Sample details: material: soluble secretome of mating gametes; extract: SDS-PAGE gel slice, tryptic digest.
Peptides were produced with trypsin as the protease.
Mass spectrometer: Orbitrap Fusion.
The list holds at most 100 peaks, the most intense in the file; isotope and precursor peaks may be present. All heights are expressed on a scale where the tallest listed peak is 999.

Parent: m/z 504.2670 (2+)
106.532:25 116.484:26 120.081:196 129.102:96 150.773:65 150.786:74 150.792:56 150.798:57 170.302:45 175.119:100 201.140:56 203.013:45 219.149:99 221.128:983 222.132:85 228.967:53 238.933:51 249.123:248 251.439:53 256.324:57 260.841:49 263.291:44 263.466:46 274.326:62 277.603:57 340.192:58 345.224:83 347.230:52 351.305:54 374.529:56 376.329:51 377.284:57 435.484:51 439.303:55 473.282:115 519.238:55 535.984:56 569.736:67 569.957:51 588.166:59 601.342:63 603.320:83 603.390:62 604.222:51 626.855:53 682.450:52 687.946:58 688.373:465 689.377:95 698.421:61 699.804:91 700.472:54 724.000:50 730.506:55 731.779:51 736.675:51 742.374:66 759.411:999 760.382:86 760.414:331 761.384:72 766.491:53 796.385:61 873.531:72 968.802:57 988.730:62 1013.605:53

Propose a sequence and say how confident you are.
  TFASQQGLR (secure)

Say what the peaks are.
120.08	imm. F
175.12	y_1
221.13	a_2
222.13	a_2+i
249.12	b_2
345.22	y_3
473.28	y_4
601.34	y_5
688.37	y_6
689.38	y_6+i
759.41	y_7
760.41	y_7+i

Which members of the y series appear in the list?
y1, y3, y4, y5, y6 and y7.